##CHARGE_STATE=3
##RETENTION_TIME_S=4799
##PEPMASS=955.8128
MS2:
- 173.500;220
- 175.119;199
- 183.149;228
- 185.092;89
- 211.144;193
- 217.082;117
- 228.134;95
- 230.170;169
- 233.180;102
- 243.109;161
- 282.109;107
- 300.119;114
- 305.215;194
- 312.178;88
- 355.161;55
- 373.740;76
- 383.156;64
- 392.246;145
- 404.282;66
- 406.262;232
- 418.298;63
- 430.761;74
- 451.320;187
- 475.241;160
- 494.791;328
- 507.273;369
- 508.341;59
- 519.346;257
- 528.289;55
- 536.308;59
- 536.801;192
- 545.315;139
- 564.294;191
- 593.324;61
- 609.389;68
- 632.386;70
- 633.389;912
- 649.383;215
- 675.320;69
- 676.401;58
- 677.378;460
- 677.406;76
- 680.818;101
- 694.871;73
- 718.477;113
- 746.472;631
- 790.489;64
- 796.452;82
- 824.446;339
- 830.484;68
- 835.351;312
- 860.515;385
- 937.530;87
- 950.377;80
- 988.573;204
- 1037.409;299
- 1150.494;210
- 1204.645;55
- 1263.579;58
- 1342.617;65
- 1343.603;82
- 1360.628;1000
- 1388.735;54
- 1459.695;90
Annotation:
175.119 → y1
312.178 → y2
475.241 → y3
675.320 → y5
835.351 → y6
950.377 → y7
1037.409 → y8
1150.494 → y9
1263.579 → y10
1360.628 → y11
680.818 → y11^2
1459.695 → y12
406.262 → b1
519.346 → b2
633.389 → b3
746.472 → b4
860.515 → b5
988.573 → b6
1204.645 → b8
1342.617 → y11-H2O
1343.603 → y11-NH3
1388.735 → b10-H2O
718.477 → a4
183.149 → internal PL-CO
211.144 → internal PL
217.082 → internal TD
228.134 → internal IN
243.109 → internal NQ
305.215 → intact tag
Top hit: [TMTpro]-TININQTDTTVPLLSDC[Carbamidomethyl]AEYHR (99%)
Monoisotopic mass: 2864.4299 Da | Intensity explained: 59% | Backbone bonds with an ion: 18 of 21 | Protein's organism: Rattus norvegicus

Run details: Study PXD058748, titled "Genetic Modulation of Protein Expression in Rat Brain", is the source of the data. This sample is of Rattus norvegicus origin. Sample details: material: whole brain. Digest: trypsin. Data were collected with HCD fragmentation on Orbitrap Fusion.